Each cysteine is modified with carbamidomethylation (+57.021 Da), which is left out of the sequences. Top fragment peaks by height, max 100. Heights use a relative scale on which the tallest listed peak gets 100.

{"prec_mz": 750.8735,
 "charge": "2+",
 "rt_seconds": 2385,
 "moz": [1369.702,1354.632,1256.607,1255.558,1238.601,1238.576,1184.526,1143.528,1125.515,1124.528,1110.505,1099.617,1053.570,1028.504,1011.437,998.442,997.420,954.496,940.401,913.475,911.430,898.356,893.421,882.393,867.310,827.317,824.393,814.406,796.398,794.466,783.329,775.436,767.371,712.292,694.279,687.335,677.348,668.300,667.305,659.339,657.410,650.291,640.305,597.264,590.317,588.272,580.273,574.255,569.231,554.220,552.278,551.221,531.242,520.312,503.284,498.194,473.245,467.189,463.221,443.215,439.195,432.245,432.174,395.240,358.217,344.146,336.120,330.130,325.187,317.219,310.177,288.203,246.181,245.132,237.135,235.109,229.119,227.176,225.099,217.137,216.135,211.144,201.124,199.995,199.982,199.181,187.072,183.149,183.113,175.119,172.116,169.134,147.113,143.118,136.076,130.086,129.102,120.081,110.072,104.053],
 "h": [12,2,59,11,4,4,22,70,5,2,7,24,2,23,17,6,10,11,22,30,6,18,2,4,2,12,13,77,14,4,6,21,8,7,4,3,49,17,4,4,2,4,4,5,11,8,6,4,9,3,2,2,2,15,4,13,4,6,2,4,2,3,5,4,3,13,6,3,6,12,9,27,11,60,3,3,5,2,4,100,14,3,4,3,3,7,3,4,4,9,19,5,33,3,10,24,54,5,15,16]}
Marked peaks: 104.053 (imm. M), 110.072 (imm. H), 129.102 (y1-H2O), 130.086 (y1-NH3), 147.113 (y1), 187.072 (int. AD), 199.181 (int. LI-CO), 201.124 (int. ID-CO), 217.137 (a2), 225.099 (int. HS), 227.176 (int. LI), 229.119 (int. ID), 237.135 (int. VH), 245.132 (b2), 246.181 (y2), 317.219 (y3), 330.130 (int. DDV), 344.146 (int. IDD), 358.217 (b3), 432.245 (y4), 439.195 (int. DVHS), 443.215 (int. IDDV), 467.189 (int. DDVH), 473.245 (b4), 503.284 (y5), 588.272 (b5), 590.317 (y6), 659.339 (y7-H2O), 677.348 (y7), 687.335 (b6), 796.398 (y8-H2O), 814.406 (y8), 824.393 (b7), 893.421 (b8-H2O), 911.430 (b8), 913.475 (y9), 1028.504 (y10), 1125.515 (y11-H2O), 1143.528 (y11), 1184.526 (b11), 1238.601 (y12-H2O), 1255.558 (b12), 1256.607 (y12), 1354.632 (b13), 1369.702 (y13)
Candidates, best first: {"MLIDDVHSSADAVK": "99%"}
Modified residues: none | Monoisotopic mass: 1499.7290 Da | Error: +2.3 ppm | Explained intensity: 66% | Bonds covered: 13 of 13 | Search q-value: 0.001

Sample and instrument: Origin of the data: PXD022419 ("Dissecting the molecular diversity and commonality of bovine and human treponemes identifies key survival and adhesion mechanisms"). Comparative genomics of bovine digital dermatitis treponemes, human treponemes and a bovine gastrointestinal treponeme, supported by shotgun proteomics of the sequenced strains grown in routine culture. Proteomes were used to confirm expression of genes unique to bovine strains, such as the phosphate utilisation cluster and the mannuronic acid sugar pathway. Conditions of this sample: organism: Treponema phagedenis; material: cell pellet. Protein digestion was performed with trypsin. Spectrometer: Q Exactive.